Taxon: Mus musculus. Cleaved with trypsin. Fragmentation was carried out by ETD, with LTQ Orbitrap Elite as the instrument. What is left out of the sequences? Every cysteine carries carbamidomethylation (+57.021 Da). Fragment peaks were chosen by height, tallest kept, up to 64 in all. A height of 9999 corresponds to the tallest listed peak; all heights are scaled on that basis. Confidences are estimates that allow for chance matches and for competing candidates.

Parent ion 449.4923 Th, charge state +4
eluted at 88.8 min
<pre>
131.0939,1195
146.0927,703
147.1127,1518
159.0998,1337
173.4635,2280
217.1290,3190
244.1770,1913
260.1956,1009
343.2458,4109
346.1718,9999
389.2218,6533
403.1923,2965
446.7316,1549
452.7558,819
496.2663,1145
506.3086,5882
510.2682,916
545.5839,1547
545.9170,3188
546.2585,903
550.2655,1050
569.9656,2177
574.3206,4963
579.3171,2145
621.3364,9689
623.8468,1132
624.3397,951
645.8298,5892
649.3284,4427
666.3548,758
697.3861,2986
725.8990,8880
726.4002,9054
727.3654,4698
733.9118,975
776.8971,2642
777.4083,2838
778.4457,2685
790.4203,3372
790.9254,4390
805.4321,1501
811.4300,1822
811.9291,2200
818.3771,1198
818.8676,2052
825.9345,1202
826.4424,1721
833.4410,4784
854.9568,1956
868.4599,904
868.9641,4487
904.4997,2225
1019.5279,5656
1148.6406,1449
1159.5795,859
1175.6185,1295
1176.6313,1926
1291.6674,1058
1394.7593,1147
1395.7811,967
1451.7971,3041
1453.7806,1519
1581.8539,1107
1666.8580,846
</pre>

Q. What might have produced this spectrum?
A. AGAEGFVRVDRDYVLK
Probability correct: 0.99

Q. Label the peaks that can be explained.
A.
c4+ 346.17
z5+ 621.34
z12++ isotope 726.40
z12++ 725.90
z6++ 389.22
c12++ 645.83
z4+ 506.31
c10+ 1019.53
z9++ 574.32
c15++ 833.44
c13++ 727.37
c7+ 649.33
z13++ isotope 790.93
z3+ 343.25
z13++ 790.42
c3+ 217.13
z12+H+ 1451.80
z11++ 697.39
c5+ 403.19
z6+H+ 778.45
c14++ 776.90
c9+ 904.50
z15+++ 569.97
z2+ 244.18
z14++ isotope 826.44
z7++ 446.73
y1+ 147.11
c8+ 805.43
z9+H+ 1148.64
c11+ 1175.62
z14++ 825.93
z1+ 131.09
z8++ 496.27
z10++ 623.85
c6+ 550.27
y2+ 260.20
c10++ 510.27
c9++ 452.76
c2+ 146.09